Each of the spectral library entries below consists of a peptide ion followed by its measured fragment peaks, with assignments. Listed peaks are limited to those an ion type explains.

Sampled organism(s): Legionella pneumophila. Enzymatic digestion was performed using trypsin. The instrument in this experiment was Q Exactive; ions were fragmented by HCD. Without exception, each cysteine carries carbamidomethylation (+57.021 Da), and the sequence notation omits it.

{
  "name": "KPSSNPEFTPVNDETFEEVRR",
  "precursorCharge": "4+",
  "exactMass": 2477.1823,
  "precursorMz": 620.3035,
  "moz": [102.055,120.081,147.076,169.133,171.113,175.071,175.119,185.092,197.129,199.108,201.123,226.155,227.103,229.118,249.123,306.161,311.171,362.168,370.682,374.171,386.167,426.198,430.288,444.217,494.740,496.251,497.235,497.579,514.262,531.261,531.597,533.269,559.330,590.783,647.805,697.339,722.347,736.859,737.353,740.357,745.865,796.389,860.919,869.417,869.923,887.426,919.463,925.438,970.462,973.964,974.467,988.474,1065.531,1277.575],
  "RelativeIntensity": [3,43,3,10,4,4,12,3,5,8,3,5,15,2,5,2,3,5,5,3,5,3,3,1,4,4,9,12,52,2,2,12,3,4,25,15,3,3,5,33,100,21,7,3,36,15,2,2,2,2,4,7,3,2],
  "ann": ["immonium E","immonium F","internal-SS-CO","internal-PV-CO","internal-TP-CO","internal-SS","y1","internal-PS","internal-PV","internal-TP","internal-EV-CO","b2","internal-PE","internal-EV","b5-NH3++","b6++","internal-PVN","b7-NH3++","b7++","internal-PEF","internal-PSSN","internal-PVND","y3","b8++","b9++","b5-H2O","b5-NH3","y12+++","b5","y13+++","y13+++ M+1","y8++","y4","y9++","y10++","y11++","b7-H2O","y12-H2O++","y12-NH3++","b7","y12++","y13++","y14-H2O++","b8-H2O","y14++","b8","y7-NH3","y15-H2O++","b9-H2O","y16-H2O++","y16-NH3++","b9","y8","y10-NH3"]
}
Confidence in the match: firm, 99%

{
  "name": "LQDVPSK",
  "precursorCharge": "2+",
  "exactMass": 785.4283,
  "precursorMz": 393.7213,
  "moz": [101.071,129.102,130.086,147.113,157.097,185.092,187.108,197.128,214.155,215.102,216.134,225.123,234.145,242.150,244.093,312.155,313.187,328.174,331.197,337.179,343.161,357.176,385.208,412.255,428.250,430.266,456.244,527.282,528.266,545.292,655.341,656.324,673.351],
  "RelativeIntensity": [1,10,5,12,2,6,2,2,2,1,3,13,9,19,4,1,9,6,100,1,3,10,1,1,2,22,2,2,1,45,5,35,22],
  "ann": ["immonium Q","y1-H2O","y1-NH3","y1","internal-PS-CO","internal-PS","internal-DV-CO","internal-VP","a2","internal-DV","y2-H2O","b2-NH3","y2","b2","internal-QD","internal-DVP","y3-H2O","y6-H2O++","y3","y6++","internal-QDV","b3","parent-NH3++","y4-H2O","a4","y4","b4","y5-H2O","y5-NH3","y5","y6-H2O","y6-NH3","y6"]
}
Confidence in the match: firm, 99%

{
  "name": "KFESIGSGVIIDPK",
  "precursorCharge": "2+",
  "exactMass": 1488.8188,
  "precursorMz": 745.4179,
  "moz": [101.108,120.081,129.102,130.086,147.113,185.165,213.160,226.155,244.165,258.160,259.144,276.170,277.118,301.150,341.182,359.192,364.150,387.202,405.213,472.276,474.234,492.245,577.334,585.360,587.319,605.329,662.351,736.411,741.451,749.383,806.404,828.482,877.477,885.504,905.472,998.588,1018.557,1085.619,1131.641,1214.663,1228.657,1246.667,1361.732],
  "RelativeIntensity": [4,2,37,1,7,1,1,13,100,1,1,5,2,2,1,6,2,3,4,3,1,2,4,2,4,7,2,1,3,2,2,3,1,14,8,4,7,6,5,6,3,35,4],
  "ann": ["a1","immonium F","y1-H2O","y1-NH3","y1","internal-VI-CO","internal-VI","y2-H2O","y2","b2-H2O","b2-NH3","b2","internal-FE","internal-GSGV","y3-H2O","y3","internal-FES","b3-H2O","b3","y4","b4-H2O","b4","a5","y5","b5-H2O","b5","b6","parent-H2O++","y7","b7","b8","y8","a9","y9","b9","y10","b10","y11","b11","y12","b12-H2O","b12","y13"]
}
Confidence in the match: firm, 99%